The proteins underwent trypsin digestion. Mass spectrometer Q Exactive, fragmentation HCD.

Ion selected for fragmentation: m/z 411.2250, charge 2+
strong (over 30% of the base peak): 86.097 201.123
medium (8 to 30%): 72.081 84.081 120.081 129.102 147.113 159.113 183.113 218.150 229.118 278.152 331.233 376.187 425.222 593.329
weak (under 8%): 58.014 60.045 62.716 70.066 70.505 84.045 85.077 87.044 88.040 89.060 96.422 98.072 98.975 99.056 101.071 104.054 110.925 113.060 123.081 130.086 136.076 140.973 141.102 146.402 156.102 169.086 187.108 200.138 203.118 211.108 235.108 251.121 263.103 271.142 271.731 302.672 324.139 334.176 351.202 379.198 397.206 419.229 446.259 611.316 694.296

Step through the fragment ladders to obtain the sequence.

For precursor m/z 411.2250 and charge 2+: neutral mass 820.435 Da.

y series (read from the C-terminus; start 19.018, water plus a proton):
y1 147.113: +128.095 = K
y2 218.150: +71.037 = A
y3 331.233: +113.083 = L/I
y4 446.259: +115.026 = D
y5 593.329: +147.070 = F
Last y -> MH+ (whole peptide): 228.11 = a gap that could be D + L/I, or E + V

b ladder (N-terminus first), start = proton (1.007):
b2 229.118: +228.111 = a gap that could be D + L/I, or E + V, or M + P
b3 376.187: +147.069 = F

Reading, N- to C-terminus: <gap 228.111>FDLAK (unresolved stretches are given as masses). Read L as L or I.

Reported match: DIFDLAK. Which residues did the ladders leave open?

The gap of 228.111 is DI, calculated 228.111.
Its calculated mass is 820.433 Da, and the precursor gives 820.435.

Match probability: 0.99
What each peak is: 147.113 y1, 218.150 y2, 331.233 y3, 446.259 y4, 593.329 y5, 229.118 b2, 376.187 b3, 129.102 y1-H2O, 130.086 y1-NH3, 200.138 y2-H2O, 211.108 b2-H2O, 88.040 a1, 201.123 a2, 235.108 internal FD-CO, 263.103 internal FD, 84.081 immonium K-NH3, 86.097 immonium L/I, 120.081 immonium F